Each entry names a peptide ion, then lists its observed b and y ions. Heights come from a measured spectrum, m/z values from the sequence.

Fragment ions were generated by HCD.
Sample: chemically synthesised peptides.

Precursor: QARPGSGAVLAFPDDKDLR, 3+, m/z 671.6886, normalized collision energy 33
858.432 Th, 999 <y7>;
824.437 Th, 699 <b9>;
288.203 Th, 529 <y2>;
412.722 Th, 440 <b9++>;
725.369 Th, 420 <b8>;
1008.559 Th, 340 <b11>;
1076.537 Th, 340 <y9>;
429.719 Th, 330 <y7++>;
1005.500 Th, 330 <y8>;
469.264 Th, 280 <b10++>;
363.188 Th, 250 <b8++>;
175.119 Th, 220 <y1>;
1155.627 Th, 190 <b12>;
503.254 Th, 170 <y8++>;
504.783 Th, 140 <b11++>;
646.352 Th, 140 <y5>;
761.379 Th, 130 <y6>;
531.325 Th, 110 <y4>;
937.521 Th, 110 <b10>;
863.431 Th, 100 <b17++>;
403.230 Th, 80 <y3>;
1189.621 Th, 80 <y10>;
578.317 Th, 60 <b12++>;
597.310 Th, 60 <b6>

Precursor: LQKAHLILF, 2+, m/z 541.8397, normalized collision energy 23
459.300 Th, 999 <b8++>;
804.509 Th, 380 <b7>;
279.170 Th, 310 <y2>;
402.758 Th, 250 <b7++>;
166.086 Th, 180 <y1>;
841.529 Th, 180 <y7>;
242.150 Th, 160 <b2>;
691.425 Th, 90 <b6>;
346.216 Th, 40 <b6++>;
485.298 Th, 40 <y8++>;
578.341 Th, 40 <b5>;
392.254 Th, 30 <y3>;
713.434 Th, 30 <y6>;
642.397 Th, 20 <y5>;
441.282 Th, 10 <b4>;
505.338 Th, 10 <y4>

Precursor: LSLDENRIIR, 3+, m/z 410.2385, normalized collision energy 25
558.312 Th, 999 <y9++>;
514.796 Th, 529 <y8++>;
458.254 Th, 120 <y7++>;
400.741 Th, 70 <y6++>;
201.123 Th, 60 <b2>;
336.219 Th, 40 <y5++>;
175.119 Th, 20 <y1>

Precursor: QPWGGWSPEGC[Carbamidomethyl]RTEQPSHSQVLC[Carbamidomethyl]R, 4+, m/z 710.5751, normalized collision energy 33
762.393 Th, 999 <y6>;
1020.971 Th, 809 <y17++>;
680.983 Th, 579 <y17+++>;
709.993 Th, 440 <y18+++>;
675.361 Th, 390 <y5>;
175.119 Th, 350 <y1>;
899.452 Th, 310 <y7>;
1064.487 Th, 310 <y18++>;
1083.536 Th, 290 <y9>;
450.229 Th, 240 <y7++>;
542.272 Th, 220 <y9++>;
907.923 Th, 210 <y15++>;
547.302 Th, 180 <y4>;
986.484 Th, 180 <y8>;
972.444 Th, 160 <y16++>;
448.234 Th, 150 <y3>;
810.034 Th, 150 <y21+++>;
226.119 Th, 120 <b2>;
335.150 Th, 100 <y2>;
605.618 Th, 100 <y15+++>;
1214.548 Th, 90 <y21++>;
970.921 Th, 80 <b17++>;
772.020 Th, 70 <y19+++>;
879.412 Th, 70 <y14++>;
493.745 Th, 60 <y8++>;
693.303 Th, 60 <b18+++>

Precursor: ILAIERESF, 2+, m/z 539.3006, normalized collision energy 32
851.426 Th, 999 <y7>;
227.175 Th, 210 <b2>;
780.389 Th, 210 <y6>;
964.510 Th, 210 <y8>;
667.305 Th, 140 <y5>;
298.213 Th, 60 <b3>;
538.262 Th, 50 <y4>;
166.086 Th, 30 <y1>;
912.515 Th, 10 <b8>